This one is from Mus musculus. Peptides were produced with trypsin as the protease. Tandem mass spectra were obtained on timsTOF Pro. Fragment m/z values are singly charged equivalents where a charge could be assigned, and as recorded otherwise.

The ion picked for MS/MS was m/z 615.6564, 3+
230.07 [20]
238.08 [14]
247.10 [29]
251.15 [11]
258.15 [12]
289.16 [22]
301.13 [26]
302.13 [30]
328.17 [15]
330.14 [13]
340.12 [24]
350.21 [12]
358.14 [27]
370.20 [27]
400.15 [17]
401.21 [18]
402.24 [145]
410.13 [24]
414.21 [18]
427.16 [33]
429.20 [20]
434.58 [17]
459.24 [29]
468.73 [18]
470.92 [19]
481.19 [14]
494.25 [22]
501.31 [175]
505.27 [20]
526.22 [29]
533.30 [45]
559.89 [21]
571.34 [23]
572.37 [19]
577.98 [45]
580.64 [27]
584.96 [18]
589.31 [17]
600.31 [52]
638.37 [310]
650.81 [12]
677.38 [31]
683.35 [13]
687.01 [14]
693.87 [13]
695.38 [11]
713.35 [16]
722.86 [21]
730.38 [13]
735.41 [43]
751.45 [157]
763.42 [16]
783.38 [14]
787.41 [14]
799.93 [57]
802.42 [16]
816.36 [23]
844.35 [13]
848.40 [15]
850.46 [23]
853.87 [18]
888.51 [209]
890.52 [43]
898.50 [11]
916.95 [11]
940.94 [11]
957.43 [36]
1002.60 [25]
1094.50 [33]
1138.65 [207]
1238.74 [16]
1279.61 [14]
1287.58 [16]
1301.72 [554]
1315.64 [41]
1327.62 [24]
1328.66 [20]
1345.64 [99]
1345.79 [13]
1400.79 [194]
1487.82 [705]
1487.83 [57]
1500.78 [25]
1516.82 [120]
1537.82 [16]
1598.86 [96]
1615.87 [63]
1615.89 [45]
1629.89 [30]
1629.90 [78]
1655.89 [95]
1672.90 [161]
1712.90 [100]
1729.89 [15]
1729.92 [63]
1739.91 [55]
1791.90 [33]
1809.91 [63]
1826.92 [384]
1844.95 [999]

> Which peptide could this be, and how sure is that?
DGGQSVYHIHLHVLGGR
Reliability: high
Next best: -

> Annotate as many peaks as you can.
230.07 is b3 | 289.16 is y3 | 301.13 is int YH | 330.14 is a4 | 340.12 is b4-H2O | 350.21 is int LHV | 358.14 is b4 | 402.24 is y4 | 414.21 is int YHI | 427.16 is b5-H2O | 501.31 is y5 | 526.22 is b6-H2O | 638.37 is y6 | 713.35 is b13-H2O++ | 735.41 is y13-H2O++ | 751.45 is y7 | 799.93 is y14-NH3++ | 816.36 is a8 | 844.35 is b8 | 888.51 is y8 | 957.43 is b9 | 1094.50 is b10 | 1138.65 is y10 | 1301.72 is y11 | 1327.62 is b12-NH3 | 1400.79 is y12 | 1487.82 is y13 | 1598.86 is y14-NH3 | 1615.89 is y14 | 1672.90 is y15 | 1712.90 is y16-NH3 | 1729.92 is y16 | 1844.95 is parent

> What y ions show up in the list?
y3, y4, y5, y6, y7, y8, y10, y11, y12, y13, y14, y15 and y16.